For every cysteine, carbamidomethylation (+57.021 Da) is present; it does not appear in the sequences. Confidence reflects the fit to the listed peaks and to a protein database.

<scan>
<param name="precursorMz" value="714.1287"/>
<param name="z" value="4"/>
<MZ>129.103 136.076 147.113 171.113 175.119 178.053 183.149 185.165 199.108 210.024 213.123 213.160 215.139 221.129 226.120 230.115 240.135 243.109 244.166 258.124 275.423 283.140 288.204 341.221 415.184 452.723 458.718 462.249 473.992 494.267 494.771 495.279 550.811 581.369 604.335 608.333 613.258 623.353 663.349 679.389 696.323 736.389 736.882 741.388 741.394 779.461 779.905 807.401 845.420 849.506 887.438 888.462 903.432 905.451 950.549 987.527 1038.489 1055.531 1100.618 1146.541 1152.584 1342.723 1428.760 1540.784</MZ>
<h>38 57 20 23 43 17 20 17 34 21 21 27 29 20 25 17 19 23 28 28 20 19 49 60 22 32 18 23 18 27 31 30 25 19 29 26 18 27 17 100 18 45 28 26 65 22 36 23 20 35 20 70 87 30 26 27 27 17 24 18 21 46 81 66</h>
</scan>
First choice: RHPNVHFVLNQESMTLTGLPNHLAK
Match confidence: firm
PTMs: none; Calculated mass: 2852.4868 Da; Precursor mass error: -0.4 ppm; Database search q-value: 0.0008; Protein: E3 ubiquitin-protein ligase DTX3L (DTX3L, Q8TDB6); Position in protein: 477-501
Peak annotations:
y(6) 679.389
b(7) 888.462
b(13)-H2O 1540.784
b(11) 1342.723
b(12)++ 736.389
y(1)-H2O 129.103
b(13)++ 779.905
y(8) 849.506
b(8)++ isotope 494.771
b(5) 604.335
b(8)++ 494.267
b(8) 987.527
b(6) 741.388
y(9) 950.549
b(9)++ 550.811
b(9) 1100.618
LPNH internal 462.249
b(15)-NH3++ 887.438
b(14)++ 845.420
y(1) 147.113
b(11)-NH3++ 663.349

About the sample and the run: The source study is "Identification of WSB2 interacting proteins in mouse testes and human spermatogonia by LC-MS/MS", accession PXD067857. Organisms in this study: Homo sapiens and Mus musculus. Sample conditions: material: spermatogonia cell line lysate; treatment: anti-WSB2 pull-down. Peptides were produced with trypsin as the protease. Instrument used: Orbitrap Fusion Lumos. Note that fragments of known charge are reported as if singly charged.